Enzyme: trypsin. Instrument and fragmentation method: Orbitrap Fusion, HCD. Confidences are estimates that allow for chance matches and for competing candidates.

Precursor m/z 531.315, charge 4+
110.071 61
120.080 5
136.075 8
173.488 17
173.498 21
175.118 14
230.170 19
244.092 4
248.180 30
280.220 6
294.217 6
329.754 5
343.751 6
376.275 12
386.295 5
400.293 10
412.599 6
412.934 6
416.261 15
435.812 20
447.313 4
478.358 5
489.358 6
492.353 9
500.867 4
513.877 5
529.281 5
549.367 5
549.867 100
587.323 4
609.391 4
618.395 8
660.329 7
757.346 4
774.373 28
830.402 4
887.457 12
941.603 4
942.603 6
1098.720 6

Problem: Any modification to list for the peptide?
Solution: Reportable modification: yes; a TMT 6/10/11-plex tag on the N-terminus and a TMT 6/10/11-plex tag on K1.

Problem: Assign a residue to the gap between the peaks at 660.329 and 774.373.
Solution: With a residue mass of 114.043, asparagine (N) matches the gap of 114.044.

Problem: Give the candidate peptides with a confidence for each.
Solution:
1. [+229.1629]-K[+229.1629]VLAIDHLNEDQLR	99%

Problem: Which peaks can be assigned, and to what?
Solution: 175.118 y1; 416.261 y3; 660.329 y5; 774.373 y6; 887.457 y7; 294.217 b1(2+); 343.751 b2(2+); 400.293 b3(2+); 435.812 b4(2+); 492.353 b5(2+); 1098.720 b6; 549.867 b6(2+); 618.395 b7(2+); 412.599 b7(3+); 757.346 y6-NH3; 609.391 b7-H2O(2+); 244.092 int. NE; 110.071 Imm-H; 230.170 intact tag; 412.934 b7(3+) iso1

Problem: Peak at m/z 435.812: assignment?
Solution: m/z 435.812, ion b4(2+), the first 4 residues (KVLA), charge 2+.

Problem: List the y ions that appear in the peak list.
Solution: y1, y3, y5, y6 and y7.

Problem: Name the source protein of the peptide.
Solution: Troponin T, cardiac muscle (Tnnt2, H8WGD3), residues 226 to 239.